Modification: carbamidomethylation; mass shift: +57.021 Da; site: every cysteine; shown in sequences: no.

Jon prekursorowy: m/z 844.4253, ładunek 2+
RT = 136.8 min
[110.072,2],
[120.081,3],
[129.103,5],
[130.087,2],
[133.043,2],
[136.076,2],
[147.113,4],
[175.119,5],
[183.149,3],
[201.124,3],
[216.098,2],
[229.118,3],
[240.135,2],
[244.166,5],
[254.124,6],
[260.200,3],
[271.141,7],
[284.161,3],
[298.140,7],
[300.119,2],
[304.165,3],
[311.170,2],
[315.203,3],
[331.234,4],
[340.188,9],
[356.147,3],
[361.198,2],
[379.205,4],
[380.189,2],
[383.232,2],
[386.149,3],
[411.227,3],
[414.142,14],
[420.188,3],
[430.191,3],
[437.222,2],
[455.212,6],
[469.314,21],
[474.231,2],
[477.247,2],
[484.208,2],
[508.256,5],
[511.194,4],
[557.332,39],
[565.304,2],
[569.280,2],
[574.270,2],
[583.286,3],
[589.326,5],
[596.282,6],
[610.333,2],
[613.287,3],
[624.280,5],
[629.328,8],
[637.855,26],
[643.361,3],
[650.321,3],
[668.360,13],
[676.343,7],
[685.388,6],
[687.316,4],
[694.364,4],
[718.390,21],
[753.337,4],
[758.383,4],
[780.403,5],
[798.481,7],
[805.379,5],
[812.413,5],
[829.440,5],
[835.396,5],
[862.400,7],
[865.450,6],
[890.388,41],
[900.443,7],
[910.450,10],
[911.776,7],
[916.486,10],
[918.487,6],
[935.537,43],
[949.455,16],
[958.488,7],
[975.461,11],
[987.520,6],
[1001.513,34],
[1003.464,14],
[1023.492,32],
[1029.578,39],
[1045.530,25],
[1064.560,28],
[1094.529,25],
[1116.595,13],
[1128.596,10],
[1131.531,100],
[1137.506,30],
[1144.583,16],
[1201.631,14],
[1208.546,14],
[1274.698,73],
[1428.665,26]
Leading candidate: VN(-17.03)GCPLEHLQPEALK
P(correct): 0.70
Peak identities:
110.072,immonium H
129.103,y1-H2O
130.087,y1-NH3
133.043,immonium C(cam)
147.113,y1
260.200,y2
298.140,internal PEA
331.234,y3
340.188,internal PLE
386.149,a4
411.227,internal PEAL
414.142,b4
477.247,internal PLEH
511.194,b5
557.332,y5
589.326,y10^2
596.282,a6
624.280,b6
637.855,y11^2
668.360,y6-NH3
685.388,y6
718.390,internal PLEHLQ
753.337,b7
798.481,y7
890.388,b8
918.487,y8-NH3
935.537,y8
1003.464,b9
1064.560,y9
1131.531,b10
1274.698,y11
1428.665,b13

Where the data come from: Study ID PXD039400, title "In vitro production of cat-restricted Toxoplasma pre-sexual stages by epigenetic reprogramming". The study's record names Homo sapiens and Toxoplasma gondii RH. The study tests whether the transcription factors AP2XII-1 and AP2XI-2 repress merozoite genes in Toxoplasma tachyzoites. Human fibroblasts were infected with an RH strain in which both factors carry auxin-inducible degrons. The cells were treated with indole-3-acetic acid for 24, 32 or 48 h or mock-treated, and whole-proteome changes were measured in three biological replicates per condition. Sample conditions: strain: RH AP2XII-1 mAID / AP2XI-2 mAID; material: infected human foreskin fibroblast cells; genotype: AP2XII-1 and AP2XI-2 conditional double knockdown (auxin-inducible degron); treatment: indole-3-acetic acid (AP2 depletion); time: 48 h; medium: DMEM with 10% fetal bovine serum. Protease used: trypsin. Data were collected on Q Exactive HF.